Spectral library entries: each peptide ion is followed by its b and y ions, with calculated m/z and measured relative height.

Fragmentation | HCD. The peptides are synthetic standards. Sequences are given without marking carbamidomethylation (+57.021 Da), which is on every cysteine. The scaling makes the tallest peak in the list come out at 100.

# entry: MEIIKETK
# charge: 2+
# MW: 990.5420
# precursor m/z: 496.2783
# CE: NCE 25
mz,I(rel),assignment
147.113,8,y1
248.160,54,y2
261.090,100,b2
309.695,1,y5^2
366.237,27,y6^2
374.174,28,b3
377.203,8,y3
423.225,1,b7^2
430.758,22,y7^2
505.298,28,y4
615.353,3,b5
618.382,48,y5
731.466,95,y6
744.396,30,b6
845.444,6,b7
860.509,34,y7

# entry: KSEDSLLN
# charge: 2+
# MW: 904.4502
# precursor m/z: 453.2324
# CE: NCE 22
mz,I(rel),assignment
133.061,100,y1
216.134,1,b2
246.145,17,y2
274.122,1,b5^2
330.664,1,b6^2
345.177,2,b3
359.229,2,y3
387.206,2,b7^2
446.261,1,y4
460.204,3,b4
547.236,6,b5
660.320,57,b6
773.404,99,b7

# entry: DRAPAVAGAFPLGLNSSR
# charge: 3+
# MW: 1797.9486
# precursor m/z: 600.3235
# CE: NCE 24
mz,I(rel),assignment
175.119,2,y1
262.151,2,y2
341.188,5,b7^2
349.183,2,y3
369.698,26,b8^2
405.217,36,b9^2
422.238,74,y8^2
463.226,6,y4
478.751,17,b10^2
495.772,19,y9^2
511.262,2,b5
527.277,6,b11^2
531.291,1,y10^2
576.310,7,y5
583.819,1,b12^2
595.320,11,y12^2
610.331,6,b6
612.330,3,b13^2
633.331,23,y6
668.872,2,b14^2
681.368,5,b7
738.389,18,b8
746.416,9,y7
764.418,1,y16^2
769.410,2,b16^2
809.426,56,b9
843.468,100,y8
956.495,35,b10
990.537,8,y9
1118.595,2,y11

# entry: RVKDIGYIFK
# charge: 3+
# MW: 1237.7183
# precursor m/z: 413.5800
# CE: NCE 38
mz,I(rel),assignment
147.113,63,y1
192.640,1,b3^2
204.136,3,y3^2
250.153,52,b4^2
256.177,27,b2
294.181,99,y2
306.695,2,b5^2
384.272,35,b3
407.265,19,y3
416.737,3,b7^2
499.299,100,b4
570.329,5,y4
612.383,5,b5
627.350,17,y5
669.404,14,b6
740.434,1,y6
832.468,17,b7
855.461,1,y7
945.552,1,b8

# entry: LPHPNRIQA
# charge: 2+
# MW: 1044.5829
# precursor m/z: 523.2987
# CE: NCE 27
mz,I(rel),assignment
211.144,3,b2
218.114,1,y2
331.198,1,y3
348.203,14,b3
349.701,4,y6^2
418.230,100,y7^2
466.757,16,y8^2
478.775,4,b8^2
601.342,2,y5
698.394,43,y6
835.453,11,y7
932.506,1,y8

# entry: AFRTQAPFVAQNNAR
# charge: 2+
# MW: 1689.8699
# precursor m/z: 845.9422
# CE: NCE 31
mz,I(rel),assignment
175.119,36,y1
219.113,12,b2
246.156,5,y2
375.214,34,b3
604.320,8,b5
673.338,26,y6
675.357,29,b6
758.886,7,b14^2
772.406,15,y7
772.410,15,b7
919.474,14,y8
919.478,14,b8
1016.527,100,y9
1018.547,27,b9
1087.564,33,y10
1089.584,20,b10
1215.623,22,y11
1217.643,15,b11
1316.671,47,y12
1516.766,14,b14

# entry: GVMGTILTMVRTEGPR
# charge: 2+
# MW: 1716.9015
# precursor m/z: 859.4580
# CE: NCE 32
mz,I(rel),assignment
157.097,12,b2
175.119,45,y1
272.172,14,y2
329.193,100,y3
446.207,15,b5
523.774,15,y9^2
559.283,22,y5
559.291,22,b6
687.382,13,y12^2
715.893,13,y13^2
781.413,23,y14^2
814.453,19,y7
1003.531,16,b10
1046.541,19,y9
1159.625,13,y10
1159.633,13,b11
1389.723,59,b13

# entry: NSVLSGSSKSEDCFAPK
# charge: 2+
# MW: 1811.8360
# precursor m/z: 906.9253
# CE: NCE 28
mz,I(rel),assignment
147.113,4,y1
202.082,17,b2
244.166,100,y2
301.151,50,b3
315.203,16,y3
414.235,19,b4
501.267,9,b5
622.302,33,y5
700.312,20,y13^2
737.329,4,y6
756.854,37,y14^2
806.388,22,y15^2
849.904,10,y16^2
953.403,25,y8
1081.498,9,y9
1168.530,17,y10
1191.549,18,b12
1255.562,9,y11
1312.584,26,y12
1399.616,39,y13
1512.700,16,y14
1569.685,25,b15

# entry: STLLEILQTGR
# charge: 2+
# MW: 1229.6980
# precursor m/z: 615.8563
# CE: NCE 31
mz,I(rel),assignment
175.119,5,y1
189.087,14,b2
232.140,6,y2
302.171,24,b3
333.188,15,y3
415.255,10,b4
461.247,29,y4
465.274,1,y8^2
521.816,1,y9^2
544.298,10,b5
574.331,52,y5
657.382,4,b6
687.415,62,y6
816.457,100,y7
929.541,61,y8
1042.625,16,y9

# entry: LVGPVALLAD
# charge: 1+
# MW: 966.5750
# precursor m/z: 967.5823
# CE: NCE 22
mz,I(rel),assignment
318.166,1,y3
367.234,1,b4
431.250,1,y4
466.302,12,b5
502.287,5,y5
537.340,31,b6
650.424,78,b7
698.408,12,y7
755.430,51,y8
763.508,100,b8
834.545,73,b9
854.498,1,y9

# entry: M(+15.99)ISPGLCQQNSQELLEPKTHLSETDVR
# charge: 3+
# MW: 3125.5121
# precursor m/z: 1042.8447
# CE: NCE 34
mz,I(rel),assignment
175.119,21,y1
261.127,47,b2
274.187,100,y2
348.159,31,b3
490.262,9,y4
502.233,3,b5
619.305,4,y5
641.841,14,y11^2
706.337,20,y6
819.421,15,y7
956.480,18,y8
991.513,4,y17^2
1048.535,3,y18^2
1057.527,15,y9
1185.622,5,y10
1256.608,7,y21^2
1282.675,51,y11
1411.718,9,y12
1524.802,4,y13

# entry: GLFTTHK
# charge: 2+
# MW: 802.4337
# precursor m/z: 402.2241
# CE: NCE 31
mz,I(rel),assignment
147.113,33,y1
171.113,27,b2
284.172,40,y2
317.171,26,y5^2
373.713,7,y6^2
385.219,25,y3
486.267,54,y4
633.336,100,y5

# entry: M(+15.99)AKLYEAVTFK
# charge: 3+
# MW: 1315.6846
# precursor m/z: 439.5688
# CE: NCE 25
mz,I(rel),assignment
147.113,25,y1
198.118,2,y3^2
219.080,5,b2
230.633,1,b4^2
247.652,13,y4^2
283.171,7,y5^2
294.181,30,y2
312.165,3,b5^2
347.175,5,b3
347.692,1,y6^2
376.686,17,b6^2
395.229,97,y3
412.205,11,b7^2
429.224,2,y7^2
460.259,19,b4
461.739,1,b8^2
485.766,1,y8^2
494.297,68,y4
512.263,2,b9^2
549.813,7,y9^2
565.334,100,y5
585.332,13,y10^2
623.322,22,b5
694.377,32,y6
752.365,18,b6
823.402,17,b7
857.440,4,y7
922.470,1,b8
970.524,3,y8